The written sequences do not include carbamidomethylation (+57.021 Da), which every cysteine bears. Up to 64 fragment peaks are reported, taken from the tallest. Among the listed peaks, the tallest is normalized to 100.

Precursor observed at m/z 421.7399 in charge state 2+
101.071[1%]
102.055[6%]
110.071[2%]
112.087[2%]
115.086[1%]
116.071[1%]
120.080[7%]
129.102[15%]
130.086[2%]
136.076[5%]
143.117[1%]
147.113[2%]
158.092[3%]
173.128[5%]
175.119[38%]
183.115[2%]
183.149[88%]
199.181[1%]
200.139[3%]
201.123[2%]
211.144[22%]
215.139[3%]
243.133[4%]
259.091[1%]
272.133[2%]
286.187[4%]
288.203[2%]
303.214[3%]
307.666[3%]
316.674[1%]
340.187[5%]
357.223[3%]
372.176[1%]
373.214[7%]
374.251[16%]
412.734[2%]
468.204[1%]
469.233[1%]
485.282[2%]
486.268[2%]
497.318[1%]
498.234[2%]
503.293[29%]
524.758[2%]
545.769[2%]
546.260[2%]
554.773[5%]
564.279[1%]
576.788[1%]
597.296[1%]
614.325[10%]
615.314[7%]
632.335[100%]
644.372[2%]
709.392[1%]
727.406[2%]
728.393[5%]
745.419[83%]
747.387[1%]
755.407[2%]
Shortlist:
* PLEEAKR 0.99
Mods: none; Formula: C36H63N11O12; Theoretical neutral mass: 841.4658 Da; Error: -0.6 ppm; Matched intensity: 86%; Bond coverage: 6 of 6; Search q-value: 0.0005; Protein match: Inosine-5'-monophosphate dehydrogenase (guaB, Q1LND2); Protein positions: 165-171; Termini: one end was not made by the enzyme; Order taken from the database: none
Ions assigned:
102.055: immonium E
112.087: immonium R-NH3
158.092: y1-NH3
175.119: y1
183.149: a2
200.139: internal-AK
211.144: b2
215.139: internal-LE-CO
243.133: internal-LE
259.091: internal-EE
286.187: y2-NH3
303.214: y2
307.666: y5-H2O++
316.674: y5++
340.187: b3
357.223: y3-NH3
372.176: internal-LEE
373.214: y6++
374.251: y3
412.734: parent-H2O++
469.233: b4
485.282: y4-H2O
486.268: y4-NH3
503.293: y4
614.325: y5-H2O
615.314: y5-NH3
632.335: y5
727.406: y6-H2O
728.393: y6-NH3
745.419: y6

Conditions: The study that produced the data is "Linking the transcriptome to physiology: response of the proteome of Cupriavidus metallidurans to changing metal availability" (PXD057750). Sample: Cupriavidus metallidurans CH34. Conditions of this sample: medium: Tris-buffered mineral salt medium with sodium gluconate. Protein digestion was performed with trypsin. Spectra from Orbitrap Exploris 480, fragmentation method HCD.